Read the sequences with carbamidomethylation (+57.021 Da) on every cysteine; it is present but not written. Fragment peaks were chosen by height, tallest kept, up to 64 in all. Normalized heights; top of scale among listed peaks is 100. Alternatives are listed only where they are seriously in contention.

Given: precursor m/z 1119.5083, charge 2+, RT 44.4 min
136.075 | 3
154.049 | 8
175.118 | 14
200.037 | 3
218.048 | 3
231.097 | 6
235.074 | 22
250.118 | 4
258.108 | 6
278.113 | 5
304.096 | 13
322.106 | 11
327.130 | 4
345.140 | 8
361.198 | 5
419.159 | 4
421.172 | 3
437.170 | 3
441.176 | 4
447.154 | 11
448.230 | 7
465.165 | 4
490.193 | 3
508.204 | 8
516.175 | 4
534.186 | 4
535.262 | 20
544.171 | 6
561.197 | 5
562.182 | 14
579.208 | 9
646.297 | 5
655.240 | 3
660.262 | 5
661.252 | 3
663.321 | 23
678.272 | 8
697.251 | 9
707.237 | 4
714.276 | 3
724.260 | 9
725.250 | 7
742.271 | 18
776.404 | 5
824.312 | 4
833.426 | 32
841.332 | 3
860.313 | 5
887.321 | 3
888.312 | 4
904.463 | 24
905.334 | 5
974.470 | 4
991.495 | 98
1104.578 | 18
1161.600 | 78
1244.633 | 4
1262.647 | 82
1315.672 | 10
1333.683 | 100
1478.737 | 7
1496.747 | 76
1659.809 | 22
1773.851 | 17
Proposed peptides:
#1 SM(ox)SE(me)NYYATGLSAGIQSSWR, probability 45%
#2 SM(ox)SE(me)NYYATGISAGIQSSWR, probability 45%
The sequence fits with Ile and with Leu.
Fragment annotation for the leading candidate: 136.075 imm Y | 175.118 y1 | 231.097 internal SE(me) | 235.074 b2 | 250.118 internal NY-CO | 258.108 b3-CH4SO | 278.113 internal NY | 304.096 b3-H2O | 322.106 b3 | 327.130 internal SE(me)N-H2O | 345.140 internal SE(me)N | 361.198 y2 | 421.172 internal E(me)NY | 437.170 a4 | 441.176 internal NYY | 447.154 b4-H2O | 448.230 y3 | 465.165 b4 | 508.204 internal SE(me)NY | 535.262 y4 | 561.197 b5-H2O | 562.182 b5-NH3 | 579.208 b5 | 646.297 y5-NH3 | 663.321 y5 | 678.272 b6-CH4SO | 714.276 a6 | 724.260 b6-H2O | 725.250 b6-NH3 | 742.271 b6 | 776.404 y6 | 833.426 y7 | 841.332 b7-CH4SO | 887.321 b7-H2O | 888.312 b7-NH3 | 904.463 y8 | 905.334 b7 | 974.470 y9-NH3 | 991.495 y9 | 1104.578 y10 | 1161.600 y11 | 1244.633 y12-H2O | 1262.647 y12 | 1315.672 y13-H2O | 1333.683 y13 | 1478.737 y14-H2O | 1496.747 y14 | 1659.809 y15 | 1773.851 y16

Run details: Sample origin: Prevotella intermedia ATCC 25611 = DSM 20706. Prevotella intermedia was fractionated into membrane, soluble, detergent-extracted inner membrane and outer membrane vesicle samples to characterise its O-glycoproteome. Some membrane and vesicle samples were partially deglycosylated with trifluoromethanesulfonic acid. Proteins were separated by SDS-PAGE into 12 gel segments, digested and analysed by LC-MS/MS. Conditions of this sample: strain: ATCC 25611. The proteins underwent trypsin digestion. Spectra from Orbitrap Fusion Lumos.